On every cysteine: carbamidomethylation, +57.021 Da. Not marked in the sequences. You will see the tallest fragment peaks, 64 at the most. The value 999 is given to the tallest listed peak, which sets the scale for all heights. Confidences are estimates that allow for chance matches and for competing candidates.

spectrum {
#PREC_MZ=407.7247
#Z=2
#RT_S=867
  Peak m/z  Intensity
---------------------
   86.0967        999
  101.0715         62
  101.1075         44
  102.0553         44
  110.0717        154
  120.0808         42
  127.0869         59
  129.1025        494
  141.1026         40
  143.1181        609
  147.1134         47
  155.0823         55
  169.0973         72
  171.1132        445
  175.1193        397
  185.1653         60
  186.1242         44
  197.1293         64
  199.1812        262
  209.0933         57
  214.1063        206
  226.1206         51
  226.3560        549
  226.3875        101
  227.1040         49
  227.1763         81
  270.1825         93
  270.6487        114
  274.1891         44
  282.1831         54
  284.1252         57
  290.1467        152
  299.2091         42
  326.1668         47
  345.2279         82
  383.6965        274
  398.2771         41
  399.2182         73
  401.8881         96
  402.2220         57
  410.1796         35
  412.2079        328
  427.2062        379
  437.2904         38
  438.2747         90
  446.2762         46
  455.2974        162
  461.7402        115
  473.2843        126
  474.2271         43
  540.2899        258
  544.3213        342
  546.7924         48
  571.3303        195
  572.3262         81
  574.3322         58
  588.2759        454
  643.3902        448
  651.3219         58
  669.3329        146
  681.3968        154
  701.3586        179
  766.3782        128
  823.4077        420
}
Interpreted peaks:
86.10	immonium L/I
175.12	y1
199.18	a2
227.18	b2
290.15	y2
474.23	y4
588.28	y5
701.36	y6
Interpretation: ILNSPDR
Certainty: moderate
Also possible: LLNSPDR, very low
Mass alone cannot separate the I and L versions.
Measured neutral mass: 813.435 Da

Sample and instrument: The specimen is from Homo sapiens. The sample: strain: MCF7; material: cells; extract: pan-14-3-3 immunoprecipitation. Peptides were produced with trypsin as the protease. Acquisition details: instrument Orbitrap Exploris 480, fragmentation HCD.